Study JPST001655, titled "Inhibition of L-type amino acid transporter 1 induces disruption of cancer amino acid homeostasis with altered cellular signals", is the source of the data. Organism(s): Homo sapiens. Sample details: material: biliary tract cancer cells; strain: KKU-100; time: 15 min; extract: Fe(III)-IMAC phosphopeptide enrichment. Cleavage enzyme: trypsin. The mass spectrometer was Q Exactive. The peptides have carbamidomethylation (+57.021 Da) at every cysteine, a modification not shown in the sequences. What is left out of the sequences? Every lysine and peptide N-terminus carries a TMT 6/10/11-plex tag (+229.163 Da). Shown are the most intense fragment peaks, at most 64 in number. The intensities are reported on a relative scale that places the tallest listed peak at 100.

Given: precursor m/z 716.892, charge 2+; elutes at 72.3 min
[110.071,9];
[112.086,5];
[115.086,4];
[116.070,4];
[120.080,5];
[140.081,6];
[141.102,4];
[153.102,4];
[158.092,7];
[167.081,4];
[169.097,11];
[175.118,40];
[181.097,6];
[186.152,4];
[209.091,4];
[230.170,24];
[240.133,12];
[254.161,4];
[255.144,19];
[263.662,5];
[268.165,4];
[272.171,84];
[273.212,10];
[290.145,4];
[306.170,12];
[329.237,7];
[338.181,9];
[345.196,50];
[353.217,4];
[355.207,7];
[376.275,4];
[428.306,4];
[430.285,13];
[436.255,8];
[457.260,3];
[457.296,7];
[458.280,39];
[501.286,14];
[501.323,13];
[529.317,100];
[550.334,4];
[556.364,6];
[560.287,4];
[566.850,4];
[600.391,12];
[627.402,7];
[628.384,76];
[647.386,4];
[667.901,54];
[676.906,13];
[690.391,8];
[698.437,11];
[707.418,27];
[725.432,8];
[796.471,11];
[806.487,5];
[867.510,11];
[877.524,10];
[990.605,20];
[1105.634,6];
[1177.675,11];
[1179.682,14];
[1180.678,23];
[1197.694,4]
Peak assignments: 112.09: imm(R-NH3) | 141.10: int(PA-CO) | 158.09: y_1-NH3 | 169.10: int(PA) | 175.12: y_1 | 230.17: whole tag | 240.13: int(PAA) | 254.16: y_2-H2O | 255.14: y_2-NH3 | 268.17: int(AVP) | 272.17: y_2 | 345.20: b_1 | 353.22: int(PAAL) | 355.21: y_3-H3PO4 | 430.29: a_2 | 458.28: b_2 | 501.32: a_3 | 529.32: b_3 | 600.39: a_4 | 628.38: b_4 | 667.90: precursor-H3PO4^2 | 725.43: b_5 | 796.47: b_6 | 806.49: y_8-H3PO4 | 867.51: b_7 | 877.52: y_9-H3PO4 | 990.61: y_10-H3PO4
Call: DLAVPAALT(+79.97)PR
ID confidence: 0.99
Modifications: phosphorylation on T9
Elemental formula: C58[13C]4H107N15[15N]O20P
Explained intensity: 70%
Cleavages seen: 9 of 10
Species: Homo sapiens
Measured neutral mass: 1431.769 Da
Order not fixed by the main ion series: L8-T9